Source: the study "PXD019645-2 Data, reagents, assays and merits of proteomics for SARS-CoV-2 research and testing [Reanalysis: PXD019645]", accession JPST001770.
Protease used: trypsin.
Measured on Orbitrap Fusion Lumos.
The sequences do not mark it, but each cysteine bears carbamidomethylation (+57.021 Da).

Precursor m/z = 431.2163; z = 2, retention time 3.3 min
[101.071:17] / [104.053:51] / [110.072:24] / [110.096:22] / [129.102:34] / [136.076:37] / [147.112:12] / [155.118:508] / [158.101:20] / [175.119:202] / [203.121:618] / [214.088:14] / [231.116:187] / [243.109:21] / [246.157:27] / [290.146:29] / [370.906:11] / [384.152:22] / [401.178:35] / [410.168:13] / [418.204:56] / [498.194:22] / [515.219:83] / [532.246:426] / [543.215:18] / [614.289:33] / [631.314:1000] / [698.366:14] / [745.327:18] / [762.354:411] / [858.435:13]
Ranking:
1. VMVNQDR - very strong
Chemical formula: C34H60N12O12S | Explained intensity: 80% | Precursor neutral mass: 860.418 Da
Fragment annotation: Imm-Q 101.071, Imm-M 104.053, y1+ 175.119, a2+ 203.121, b2+ 231.116, int NQ 243.109, y2+ 290.146, y3-NH3+ 401.178, y3+ 418.204, y4-NH3+ 515.219, y4+ 532.246, y5-NH3+ 614.289, y5+ 631.314, y6-NH3+ 745.327, y6+ 762.354